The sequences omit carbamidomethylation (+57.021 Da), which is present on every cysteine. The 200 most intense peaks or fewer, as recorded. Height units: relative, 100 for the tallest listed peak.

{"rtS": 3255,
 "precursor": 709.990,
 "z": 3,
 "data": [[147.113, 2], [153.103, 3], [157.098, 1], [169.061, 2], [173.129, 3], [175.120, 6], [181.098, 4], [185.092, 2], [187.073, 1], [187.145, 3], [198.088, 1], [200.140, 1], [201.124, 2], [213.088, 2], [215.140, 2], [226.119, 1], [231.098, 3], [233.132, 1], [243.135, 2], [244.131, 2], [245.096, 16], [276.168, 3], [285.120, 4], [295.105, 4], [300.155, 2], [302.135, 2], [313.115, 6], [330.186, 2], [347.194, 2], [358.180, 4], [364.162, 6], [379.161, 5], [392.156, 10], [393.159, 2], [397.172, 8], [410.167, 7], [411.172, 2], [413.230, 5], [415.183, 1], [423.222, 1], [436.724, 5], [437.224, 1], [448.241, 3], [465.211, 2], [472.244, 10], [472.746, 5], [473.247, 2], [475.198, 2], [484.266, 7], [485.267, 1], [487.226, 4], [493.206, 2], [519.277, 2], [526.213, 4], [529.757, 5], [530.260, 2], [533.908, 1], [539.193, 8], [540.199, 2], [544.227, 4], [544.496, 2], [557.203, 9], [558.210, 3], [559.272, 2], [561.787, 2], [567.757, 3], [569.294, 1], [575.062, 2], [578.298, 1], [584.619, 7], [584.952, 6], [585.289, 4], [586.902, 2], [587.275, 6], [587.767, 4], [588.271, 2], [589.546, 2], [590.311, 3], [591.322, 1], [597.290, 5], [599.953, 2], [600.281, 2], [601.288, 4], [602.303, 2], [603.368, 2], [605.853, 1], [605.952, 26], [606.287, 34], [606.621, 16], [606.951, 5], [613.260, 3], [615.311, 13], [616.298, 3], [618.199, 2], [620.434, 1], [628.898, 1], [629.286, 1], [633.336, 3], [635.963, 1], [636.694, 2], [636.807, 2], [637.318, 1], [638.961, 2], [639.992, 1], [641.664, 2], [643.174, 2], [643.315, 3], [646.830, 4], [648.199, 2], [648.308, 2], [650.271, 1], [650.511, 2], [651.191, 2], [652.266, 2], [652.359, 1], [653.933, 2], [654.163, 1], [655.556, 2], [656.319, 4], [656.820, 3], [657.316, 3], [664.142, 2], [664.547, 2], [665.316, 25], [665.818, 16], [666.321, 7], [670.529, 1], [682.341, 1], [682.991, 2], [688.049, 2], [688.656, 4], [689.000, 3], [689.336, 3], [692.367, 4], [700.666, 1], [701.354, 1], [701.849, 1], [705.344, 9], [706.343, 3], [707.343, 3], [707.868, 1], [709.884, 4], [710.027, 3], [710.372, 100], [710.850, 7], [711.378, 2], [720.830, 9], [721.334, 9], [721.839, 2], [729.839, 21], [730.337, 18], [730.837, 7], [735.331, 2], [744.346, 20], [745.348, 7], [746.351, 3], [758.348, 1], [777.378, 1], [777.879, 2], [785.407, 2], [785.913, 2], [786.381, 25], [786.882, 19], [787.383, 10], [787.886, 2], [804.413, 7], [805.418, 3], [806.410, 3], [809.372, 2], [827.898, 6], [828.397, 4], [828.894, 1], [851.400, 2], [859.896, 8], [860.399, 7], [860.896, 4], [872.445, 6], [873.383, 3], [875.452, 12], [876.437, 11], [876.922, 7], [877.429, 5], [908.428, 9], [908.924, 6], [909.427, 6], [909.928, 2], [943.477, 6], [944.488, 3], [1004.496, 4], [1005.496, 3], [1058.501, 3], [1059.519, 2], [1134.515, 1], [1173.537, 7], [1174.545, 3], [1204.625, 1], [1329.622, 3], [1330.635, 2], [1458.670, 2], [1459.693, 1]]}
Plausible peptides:
1. (pyro)-QGGSPM(ox)IEGVDDAKEMAHTR, probability 0.99
Matched intensity: 54%
Backbone bonds with an ion: 17 of 19
Protein: Unconventional myosin-Va (Myo5a, Q99104)
Precursor neutral mass: 2126.948 Da
Residues whose order the peaks leave open: Q1-G2, G3-S4
Interpreted peaks: 157.098 (int. GV), 169.061 (b2), 175.120 (y1), 185.092 (int. SP), 187.073 (int. EG), 198.088 (a3), 200.140 (int. AK), 215.140 (int. IE-CO), 243.135 (int. IE), 245.096 (int. PM(ox)), 276.168 (y2), 285.120 (a4), 295.105 (b4-H2O), 300.155 (int. IEG), 313.115 (b4), 358.180 (int. PM(ox)I), 364.162 (y6-NH3²⁺), 392.156 (b5-H2O), 393.159 (b5-H2O 13C), 410.167 (b5), 411.172 (b5 13C), 413.230 (y3), 436.724 (y7²⁺), 437.224 (y7²⁺ 13C), 472.244 (y8²⁺), 472.746 (y8²⁺ 13C), 473.247 (y8²⁺ 13C2), 484.266 (y4), 485.267 (y4 13C), 487.226 (int. PM(ox)IE), 493.206 (b6-CH4SO), 529.757 (y9²⁺), 530.260 (y9²⁺ 13C), 539.193 (b6-H2O), 540.199 (b6-H2O 13C), 557.203 (b6), 558.210 (b6 13C), 587.275 (y10²⁺), 597.290 (y5-H2O), 606.287 (b7-CH4SO), 615.311 (y5), 636.807 (y11²⁺), 643.315 (int. PM(ox)IEGV), 656.319 (y12-H2O²⁺), 656.820 (y12-H2O²⁺ 13C), 657.316 (y12-H2O²⁺ 13C2), 665.316 (y12²⁺), 665.818 (y12²⁺ 13C), 666.321 (y12²⁺ 13C2), 688.656 (precursor-CH4SO³⁺), 720.830 (y13-H2O²⁺), 721.334 (y13-NH3²⁺), 721.839 (y13-NH3²⁺ 13C), 729.839 (y13²⁺), 730.337 (y13²⁺ 13C), 730.837 (y13²⁺ 13C2), 735.331 (b8-CH4SO), 744.346 (y6), 745.348 (y6 13C), 746.351 (y6 13C2), 777.378 (y14-H2O²⁺), 777.879 (y14-NH3²⁺), 786.381 (y14²⁺), 786.882 (y14²⁺ 13C), 787.383 (y14²⁺ 13C2), 787.886 (y14²⁺ 13C3), 827.898 (y15-CH4SO²⁺), 828.397 (y15-CH4SO²⁺ 13C), 828.894 (y15-CH4SO²⁺ 13C2), 859.896 (y15²⁺), 860.399 (y15²⁺ 13C), 860.896 (y15²⁺ 13C2), 872.445 (y7), 908.428 (y16²⁺), 908.924 (y16²⁺ 13C), 909.427 (y16²⁺ 13C2), 909.928 (y16²⁺ 13C3), 943.477 (y8), 944.488 (y8 13C), 1058.501 (y9), 1173.537 (y10), 1174.545 (y10 13C), 1329.622 (y12), 1330.635 (y12 13C), 1458.670 (y13)

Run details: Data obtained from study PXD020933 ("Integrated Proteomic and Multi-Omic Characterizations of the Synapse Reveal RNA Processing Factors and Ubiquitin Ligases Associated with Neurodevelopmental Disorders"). Species listed for the study: Homo sapiens and Mus musculus. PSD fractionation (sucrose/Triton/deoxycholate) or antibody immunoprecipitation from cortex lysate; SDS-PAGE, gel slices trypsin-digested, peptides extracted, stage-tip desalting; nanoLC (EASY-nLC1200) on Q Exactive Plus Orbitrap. Digestion enzyme: trypsin. Fragmented by HCD.